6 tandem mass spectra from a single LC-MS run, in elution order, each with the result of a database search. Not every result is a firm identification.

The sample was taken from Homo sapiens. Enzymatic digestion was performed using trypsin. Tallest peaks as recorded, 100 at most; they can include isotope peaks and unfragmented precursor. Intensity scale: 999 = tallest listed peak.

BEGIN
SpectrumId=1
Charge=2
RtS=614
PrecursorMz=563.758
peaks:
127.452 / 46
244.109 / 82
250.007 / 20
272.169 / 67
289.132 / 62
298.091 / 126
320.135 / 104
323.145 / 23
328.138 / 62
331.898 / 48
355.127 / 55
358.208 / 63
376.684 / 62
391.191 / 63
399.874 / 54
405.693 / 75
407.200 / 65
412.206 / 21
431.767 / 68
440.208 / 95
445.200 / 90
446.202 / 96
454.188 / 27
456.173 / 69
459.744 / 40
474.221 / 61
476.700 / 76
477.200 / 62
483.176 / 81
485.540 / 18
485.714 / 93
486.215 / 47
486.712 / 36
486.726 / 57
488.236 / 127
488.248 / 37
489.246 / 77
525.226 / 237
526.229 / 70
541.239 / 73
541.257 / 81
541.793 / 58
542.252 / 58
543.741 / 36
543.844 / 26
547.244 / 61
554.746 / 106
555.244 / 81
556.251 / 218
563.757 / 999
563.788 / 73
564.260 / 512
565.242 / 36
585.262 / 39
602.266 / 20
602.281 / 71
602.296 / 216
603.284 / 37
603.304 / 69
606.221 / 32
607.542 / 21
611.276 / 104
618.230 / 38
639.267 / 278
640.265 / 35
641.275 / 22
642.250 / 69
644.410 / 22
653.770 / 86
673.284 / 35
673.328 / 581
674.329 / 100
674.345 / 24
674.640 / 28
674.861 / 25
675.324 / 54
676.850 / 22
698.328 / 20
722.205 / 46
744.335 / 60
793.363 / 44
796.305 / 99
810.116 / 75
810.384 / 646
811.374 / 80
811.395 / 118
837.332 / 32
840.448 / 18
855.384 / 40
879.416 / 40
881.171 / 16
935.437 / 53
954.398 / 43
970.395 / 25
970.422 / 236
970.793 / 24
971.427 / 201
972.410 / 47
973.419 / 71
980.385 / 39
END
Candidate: [Carbamidomethyl]-VC[Carbamidomethyl]HANPSER (prob. 0.85)
Mods: carbamidomethylation on the N-terminus and carbamidomethylation on C2
Intensity explained: 59%
From protein: Coatomer subunit beta (COPB1, P53618)
Protein positions: 234-242
Explained peaks: a(2) (289.132) | b(5)^2+ (320.135) | HAN internal (323.145) | y(3) (391.191) | y(7)^2+ (405.693) | b(3) (454.188) | b(8)^2+ (476.700) | b(8)^2+ iso1 (477.200) | C[Carbamidomethyl]HAN internal (483.176) | y(8)^2+ (485.714) | y(8)^2+ iso1 (486.215) | y(8)^2+ iso2 (486.712) | y(4) (488.248) | b(4) (525.226) | b(4) iso1 (526.229) | precursor-H2O^2+ (554.746) | precursor-H2O^2+ iso1 (555.244) | precursor^2+ (563.757) | precursor^2+ iso1 (564.260) | y(5)-NH3 (585.262) | y(5) (602.296) | y(5) iso1 (603.304) | a(5) (611.276) | b(5) (639.267) | b(5) iso1 (640.265) | y(6) (673.328) | y(6) iso1 (674.329) | y(7)-NH3 (793.363) | y(7) (810.384) | y(7) iso1 (811.395) | y(8) (970.422) | y(8) iso1 (971.427)

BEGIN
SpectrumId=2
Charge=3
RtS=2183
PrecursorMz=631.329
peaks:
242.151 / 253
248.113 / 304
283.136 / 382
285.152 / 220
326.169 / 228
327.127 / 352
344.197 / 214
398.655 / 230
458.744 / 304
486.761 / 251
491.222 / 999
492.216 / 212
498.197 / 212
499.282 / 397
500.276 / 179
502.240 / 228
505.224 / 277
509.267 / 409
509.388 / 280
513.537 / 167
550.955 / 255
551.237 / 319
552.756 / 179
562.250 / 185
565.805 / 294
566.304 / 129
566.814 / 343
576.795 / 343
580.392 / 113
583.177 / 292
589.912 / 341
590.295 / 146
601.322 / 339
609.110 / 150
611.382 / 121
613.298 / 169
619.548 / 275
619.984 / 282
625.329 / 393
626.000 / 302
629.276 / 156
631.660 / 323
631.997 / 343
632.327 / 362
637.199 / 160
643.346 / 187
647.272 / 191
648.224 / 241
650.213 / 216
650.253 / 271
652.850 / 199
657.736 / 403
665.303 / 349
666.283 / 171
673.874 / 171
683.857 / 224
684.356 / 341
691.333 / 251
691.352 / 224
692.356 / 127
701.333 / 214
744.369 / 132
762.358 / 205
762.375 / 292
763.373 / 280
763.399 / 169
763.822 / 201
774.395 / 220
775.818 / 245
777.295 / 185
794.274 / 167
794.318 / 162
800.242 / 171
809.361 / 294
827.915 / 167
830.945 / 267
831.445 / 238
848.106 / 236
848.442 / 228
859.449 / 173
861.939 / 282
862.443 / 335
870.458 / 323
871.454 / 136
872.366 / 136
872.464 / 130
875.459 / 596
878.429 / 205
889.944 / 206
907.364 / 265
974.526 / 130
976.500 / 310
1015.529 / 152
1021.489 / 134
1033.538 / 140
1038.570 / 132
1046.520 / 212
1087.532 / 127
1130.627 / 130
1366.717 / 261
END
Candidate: GIAFHPVHGTLATVGSDGR (prob. 0.99)
Mods: none
Intensity explained: 28%
From protein: mRNA export factor RAE1 (RAE1, P78406)
Protein positions: 278-296
Cleavage: one end was not made by the enzyme
Explained peaks: b(3) (242.151) | b(9)^2+ (458.744) | y(5) (491.222) | b(10)^2+ (509.267) | b(11)^2+ (565.805) | b(11)^2+ iso1 (566.304) | y(12)-H2O^2+ (576.795) | y(6) (590.295) | b(12)^2+ (601.322) | precursor-H2O^3+ (625.329) | y(14)^2+ (683.857) | y(14)^2+ iso1 (684.356) | y(7) (691.333) | y(8)-H2O (744.369) | y(8) (762.375) | y(8) iso1 (763.373) | b(8) (859.449) | y(9) (875.459) | y(10) (976.500) | y(11)-H2O (1015.529) | y(11) (1033.538) | b(11) (1130.627) | y(14) (1366.717)

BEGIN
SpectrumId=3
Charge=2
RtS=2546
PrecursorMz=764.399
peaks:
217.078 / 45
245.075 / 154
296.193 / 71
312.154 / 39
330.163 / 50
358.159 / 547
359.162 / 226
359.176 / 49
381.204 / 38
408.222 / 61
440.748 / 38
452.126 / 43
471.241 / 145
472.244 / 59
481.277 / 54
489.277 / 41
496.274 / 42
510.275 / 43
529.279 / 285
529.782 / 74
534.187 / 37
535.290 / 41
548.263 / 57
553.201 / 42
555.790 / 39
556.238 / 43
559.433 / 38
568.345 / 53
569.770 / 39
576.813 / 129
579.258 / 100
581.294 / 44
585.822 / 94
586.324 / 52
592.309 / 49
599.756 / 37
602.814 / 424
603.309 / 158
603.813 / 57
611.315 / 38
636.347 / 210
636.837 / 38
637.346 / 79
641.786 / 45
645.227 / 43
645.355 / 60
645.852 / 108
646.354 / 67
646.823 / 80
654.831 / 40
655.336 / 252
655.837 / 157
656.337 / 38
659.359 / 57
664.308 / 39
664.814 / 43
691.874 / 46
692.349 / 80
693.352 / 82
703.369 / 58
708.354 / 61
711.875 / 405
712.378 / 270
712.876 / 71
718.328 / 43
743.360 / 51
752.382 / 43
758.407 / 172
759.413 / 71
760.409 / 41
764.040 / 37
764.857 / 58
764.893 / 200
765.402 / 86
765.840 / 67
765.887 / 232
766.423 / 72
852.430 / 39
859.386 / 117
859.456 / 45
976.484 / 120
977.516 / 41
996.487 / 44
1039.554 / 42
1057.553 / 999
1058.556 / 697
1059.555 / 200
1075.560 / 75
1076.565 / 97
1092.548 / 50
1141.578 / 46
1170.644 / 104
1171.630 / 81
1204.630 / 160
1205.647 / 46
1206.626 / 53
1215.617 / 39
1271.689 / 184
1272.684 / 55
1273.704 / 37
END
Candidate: DEILPTTPISE[Carbamidomethyl]QK (prob. 0.70)
Explained peaks: a(2) (217.078) | b(2) (245.075) | a(3) (330.163) | b(3) (358.159) | b(3) iso1 (359.162) | b(4) (471.241) | b(4) iso1 (472.244) | y(9)^2+ (529.279) | y(9)^2+ iso1 (529.782) | y(4) (548.263) | y(10)-H2O^2+ (576.813) | y(10)^2+ (585.822) | y(10)^2+ iso1 (586.324) | b(7)-H2O (752.382) | y(6) (758.407) | y(6) iso1 (759.413) | y(6) iso2 (760.409) | y(7) (859.456) | y(9)-H2O (1039.554) | y(9) (1057.553) | y(9) iso1 (1058.556) | y(9) iso2 (1059.555) | y(10) (1170.644)

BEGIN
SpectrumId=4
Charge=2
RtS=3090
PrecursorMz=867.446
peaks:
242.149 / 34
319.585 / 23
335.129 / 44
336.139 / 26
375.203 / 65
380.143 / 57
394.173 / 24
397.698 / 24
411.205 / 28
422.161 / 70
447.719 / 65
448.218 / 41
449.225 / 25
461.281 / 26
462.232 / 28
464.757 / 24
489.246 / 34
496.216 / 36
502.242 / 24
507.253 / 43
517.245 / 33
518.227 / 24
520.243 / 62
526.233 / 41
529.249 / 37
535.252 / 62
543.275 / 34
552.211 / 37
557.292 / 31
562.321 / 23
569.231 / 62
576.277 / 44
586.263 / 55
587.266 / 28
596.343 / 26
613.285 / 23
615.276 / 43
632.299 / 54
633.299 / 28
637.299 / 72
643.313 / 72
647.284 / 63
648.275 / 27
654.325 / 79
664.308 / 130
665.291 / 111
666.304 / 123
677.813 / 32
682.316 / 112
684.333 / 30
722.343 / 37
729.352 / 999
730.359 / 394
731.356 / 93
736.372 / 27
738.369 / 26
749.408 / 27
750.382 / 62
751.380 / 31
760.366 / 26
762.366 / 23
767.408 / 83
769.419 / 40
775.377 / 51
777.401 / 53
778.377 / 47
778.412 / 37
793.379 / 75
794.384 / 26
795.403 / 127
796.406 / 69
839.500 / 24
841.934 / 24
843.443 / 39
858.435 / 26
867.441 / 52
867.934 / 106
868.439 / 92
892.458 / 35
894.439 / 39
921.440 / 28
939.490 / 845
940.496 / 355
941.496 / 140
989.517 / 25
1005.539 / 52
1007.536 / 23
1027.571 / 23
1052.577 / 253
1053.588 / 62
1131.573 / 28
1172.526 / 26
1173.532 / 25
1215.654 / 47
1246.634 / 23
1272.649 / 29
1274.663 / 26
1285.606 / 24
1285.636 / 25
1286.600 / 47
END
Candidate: FLSNGYIPIPGQQD[Carbamidomethyl]K (prob. 0.65)
Explained peaks: NGYI internal (448.218) | NGYI internal iso1 (449.225) | b(4) (462.232) | y(5)-NH3 (615.276) | y(5) (632.299) | y(5) iso1 (633.299) | a(6) (654.325) | b(6)-H2O (664.308) | b(6)-NH3 (665.291) | b(6) (682.316) | y(6) (729.352) | y(6) iso1 (730.359) | y(6) iso2 (731.356) | a(7) (767.408) | b(7)-H2O (777.401) | b(7)-NH3 (778.377) | b(7) (795.403) | b(7) iso1 (796.406) | precursor-H2O^2+ (858.435) | precursor^2+ (867.441) | b(8) (892.458) | y(8) (939.490) | y(8) iso1 (940.496) | y(8) iso2 (941.496) | b(9) (1005.539) | y(9) (1052.577) | y(9) iso1 (1053.588) | y(10) (1215.654) | y(11) (1272.649)

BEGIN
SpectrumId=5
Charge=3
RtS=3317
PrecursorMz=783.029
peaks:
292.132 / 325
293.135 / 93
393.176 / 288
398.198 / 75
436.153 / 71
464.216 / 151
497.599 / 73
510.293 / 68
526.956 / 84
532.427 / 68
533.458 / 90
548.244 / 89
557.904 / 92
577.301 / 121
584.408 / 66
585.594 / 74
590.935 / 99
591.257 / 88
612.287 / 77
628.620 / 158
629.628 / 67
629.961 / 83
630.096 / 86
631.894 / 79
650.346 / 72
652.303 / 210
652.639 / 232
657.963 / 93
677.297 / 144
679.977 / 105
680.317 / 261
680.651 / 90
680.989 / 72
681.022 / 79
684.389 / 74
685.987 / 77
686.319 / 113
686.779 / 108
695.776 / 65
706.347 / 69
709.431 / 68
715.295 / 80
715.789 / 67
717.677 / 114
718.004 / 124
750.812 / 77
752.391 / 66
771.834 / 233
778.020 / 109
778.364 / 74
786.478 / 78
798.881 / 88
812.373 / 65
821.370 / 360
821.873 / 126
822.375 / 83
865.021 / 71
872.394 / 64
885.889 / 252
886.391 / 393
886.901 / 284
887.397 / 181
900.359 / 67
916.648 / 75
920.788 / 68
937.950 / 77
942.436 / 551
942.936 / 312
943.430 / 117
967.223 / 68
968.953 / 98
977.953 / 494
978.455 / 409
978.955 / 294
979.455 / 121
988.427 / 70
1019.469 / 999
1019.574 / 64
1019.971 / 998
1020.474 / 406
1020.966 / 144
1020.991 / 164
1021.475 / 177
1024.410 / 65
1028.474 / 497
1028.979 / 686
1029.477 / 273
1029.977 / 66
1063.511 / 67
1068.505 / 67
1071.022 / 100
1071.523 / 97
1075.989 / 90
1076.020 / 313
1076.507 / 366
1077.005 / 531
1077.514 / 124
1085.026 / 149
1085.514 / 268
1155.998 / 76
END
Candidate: DDKPVNC[Carbamidomethyl]HQYDGLVELATIC[Carbamidomethyl] (prob. 0.90)
Mods: carbamidomethylation on C7 and carbamidomethylation on C20
Intensity explained: 62%
From protein: Sarcoplasmic/endoplasmic reticulum calcium ATPase 2 (ATP2A2, P16615)
Protein positions: 398-417
Cleavage: one end was not made by the enzyme
Explained peaks: y(2) (292.132) | y(2) iso1 (293.135) | y(3) (393.176) | y(4) (464.216) | y(5) (577.301) | b(11)^2+ (686.779) | y(6) (706.347) | b(12)^2+ (715.295) | b(13)^2+ (771.834) | b(14)-H2O^2+ (812.373) | b(14)^2+ (821.370) | b(14)^2+ iso1 (821.873) | b(14)^2+ iso2 (822.375) | b(15)^2+ (885.889) | b(15)^2+ iso1 (886.391) | b(16)^2+ (942.436) | b(16)^2+ iso1 (942.936) | b(16)^2+ iso2 (943.430) | b(17)-H2O^2+ (968.953) | b(17)^2+ (977.953) | b(17)^2+ iso1 (978.455) | b(17)^2+ iso2 (978.955) | b(17)^2+ iso3 (979.455) | b(18)-H2O^2+ (1019.469) | b(18)-H2O^2+ iso1 (1019.971) | b(18)-H2O^2+ iso2 (1020.474) | b(18)^2+ (1028.474) | b(18)^2+ iso1 (1028.979) | b(18)^2+ iso2 (1029.477) | b(18)^2+ iso3 (1029.977) | b(19)-H2O^2+ (1076.020) | b(19)-NH3^2+ (1076.507) | b(19)-NH3^2+ iso1 (1077.005) | b(19)-NH3^2+ iso2 (1077.514) | b(19)^2+ (1085.026)

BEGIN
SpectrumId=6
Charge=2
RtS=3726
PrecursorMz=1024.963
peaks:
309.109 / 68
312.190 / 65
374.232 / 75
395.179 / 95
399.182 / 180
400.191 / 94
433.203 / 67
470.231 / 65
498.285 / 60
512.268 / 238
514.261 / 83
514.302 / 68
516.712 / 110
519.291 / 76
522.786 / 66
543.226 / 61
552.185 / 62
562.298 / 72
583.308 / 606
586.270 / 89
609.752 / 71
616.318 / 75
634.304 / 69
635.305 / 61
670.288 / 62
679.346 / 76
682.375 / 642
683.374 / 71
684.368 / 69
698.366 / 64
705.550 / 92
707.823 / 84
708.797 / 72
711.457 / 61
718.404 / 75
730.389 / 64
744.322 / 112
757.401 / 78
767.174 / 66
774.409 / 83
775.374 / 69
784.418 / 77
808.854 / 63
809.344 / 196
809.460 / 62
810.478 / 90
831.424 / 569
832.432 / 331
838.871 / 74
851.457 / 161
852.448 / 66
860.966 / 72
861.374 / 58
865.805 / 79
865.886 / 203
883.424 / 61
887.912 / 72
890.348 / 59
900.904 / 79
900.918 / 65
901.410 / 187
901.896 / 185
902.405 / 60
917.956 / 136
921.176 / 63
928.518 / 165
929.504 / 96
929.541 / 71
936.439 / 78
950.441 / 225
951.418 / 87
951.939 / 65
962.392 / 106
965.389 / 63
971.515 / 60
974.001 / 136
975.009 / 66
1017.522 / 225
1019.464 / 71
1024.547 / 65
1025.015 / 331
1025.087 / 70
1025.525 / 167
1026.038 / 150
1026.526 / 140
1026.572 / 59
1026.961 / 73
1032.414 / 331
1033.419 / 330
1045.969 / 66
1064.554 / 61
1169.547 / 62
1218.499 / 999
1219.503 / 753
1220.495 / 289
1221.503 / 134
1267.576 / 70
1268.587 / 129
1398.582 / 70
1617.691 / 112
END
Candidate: HLC[Carbamidomethyl]GDTNYAWPTAEIAVM (prob. 0.85)
Mods: carbamidomethylation on C3
Intensity explained: 39%
From protein: Propionyl-CoA carboxylase beta chain, mitochondrial (PCCB, P05166)
Protein positions: 446-463
Cleavage: one end was not made by the enzyme
Explained peaks: PTAEI internal (512.268) | b(9)^2+ (516.712) | y(5) (562.298) | PTAEIA internal (583.308) | b(10)^2+ (609.752) | b(12)^2+ (708.797) | b(13)^2+ (744.322) | b(14)^2+ (808.854) | y(8) (831.424) | y(8) iso1 (832.432) | b(16)^2+ (900.904) | b(17)^2+ (950.441) | y(9) (1017.522) | b(9) (1032.414) | b(9) iso1 (1033.419) | b(10) (1218.499) | b(10) iso1 (1219.503) | b(12)-H2O (1398.582)